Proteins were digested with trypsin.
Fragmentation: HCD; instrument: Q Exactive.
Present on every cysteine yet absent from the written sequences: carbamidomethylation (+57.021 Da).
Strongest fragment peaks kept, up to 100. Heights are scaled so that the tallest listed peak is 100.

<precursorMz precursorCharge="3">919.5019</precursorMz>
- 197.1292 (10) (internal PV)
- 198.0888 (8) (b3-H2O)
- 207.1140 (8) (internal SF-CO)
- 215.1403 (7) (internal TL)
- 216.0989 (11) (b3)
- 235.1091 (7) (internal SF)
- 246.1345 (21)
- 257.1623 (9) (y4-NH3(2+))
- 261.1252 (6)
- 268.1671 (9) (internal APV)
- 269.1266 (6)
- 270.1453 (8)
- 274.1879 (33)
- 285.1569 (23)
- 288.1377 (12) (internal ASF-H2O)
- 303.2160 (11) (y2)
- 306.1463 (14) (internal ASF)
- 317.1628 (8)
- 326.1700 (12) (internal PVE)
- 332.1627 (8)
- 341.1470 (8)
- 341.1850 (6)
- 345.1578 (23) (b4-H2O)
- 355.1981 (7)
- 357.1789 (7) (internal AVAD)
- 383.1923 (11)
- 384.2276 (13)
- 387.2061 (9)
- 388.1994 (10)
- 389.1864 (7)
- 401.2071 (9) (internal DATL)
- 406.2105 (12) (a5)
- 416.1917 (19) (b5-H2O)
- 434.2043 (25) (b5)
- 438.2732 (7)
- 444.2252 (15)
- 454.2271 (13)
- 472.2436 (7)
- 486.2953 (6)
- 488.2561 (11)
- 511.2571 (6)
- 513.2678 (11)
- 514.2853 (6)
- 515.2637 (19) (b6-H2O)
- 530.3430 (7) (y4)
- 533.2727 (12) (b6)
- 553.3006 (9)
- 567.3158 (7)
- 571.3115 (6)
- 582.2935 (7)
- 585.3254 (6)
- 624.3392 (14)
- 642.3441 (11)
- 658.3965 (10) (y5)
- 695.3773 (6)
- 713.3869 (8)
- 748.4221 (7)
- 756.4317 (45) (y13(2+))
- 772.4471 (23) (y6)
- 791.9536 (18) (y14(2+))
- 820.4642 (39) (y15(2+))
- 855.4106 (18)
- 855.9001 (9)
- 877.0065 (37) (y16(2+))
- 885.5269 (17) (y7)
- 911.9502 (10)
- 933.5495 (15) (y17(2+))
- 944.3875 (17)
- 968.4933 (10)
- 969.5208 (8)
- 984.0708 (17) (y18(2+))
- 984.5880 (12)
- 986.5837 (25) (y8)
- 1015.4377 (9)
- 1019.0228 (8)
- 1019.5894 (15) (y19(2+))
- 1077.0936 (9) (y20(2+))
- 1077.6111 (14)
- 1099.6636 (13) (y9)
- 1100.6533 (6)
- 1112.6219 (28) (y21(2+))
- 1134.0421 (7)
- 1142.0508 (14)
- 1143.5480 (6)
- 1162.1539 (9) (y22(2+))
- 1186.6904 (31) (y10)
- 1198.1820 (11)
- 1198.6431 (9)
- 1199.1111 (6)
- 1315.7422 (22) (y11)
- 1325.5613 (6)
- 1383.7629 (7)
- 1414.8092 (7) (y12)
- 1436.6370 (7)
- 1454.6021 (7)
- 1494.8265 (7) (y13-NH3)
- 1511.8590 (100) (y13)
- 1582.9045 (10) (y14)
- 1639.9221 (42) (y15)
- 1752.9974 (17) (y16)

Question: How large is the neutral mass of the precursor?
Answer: Evaluating 3 × (m/z − 1.00728) gives 2755.484 Da.

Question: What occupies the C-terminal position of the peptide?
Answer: K, that is, lysine.

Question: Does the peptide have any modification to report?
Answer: Negative.

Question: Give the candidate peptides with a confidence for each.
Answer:
1) GASFAVADATLLGAPVESLTLNQQVRK (99%)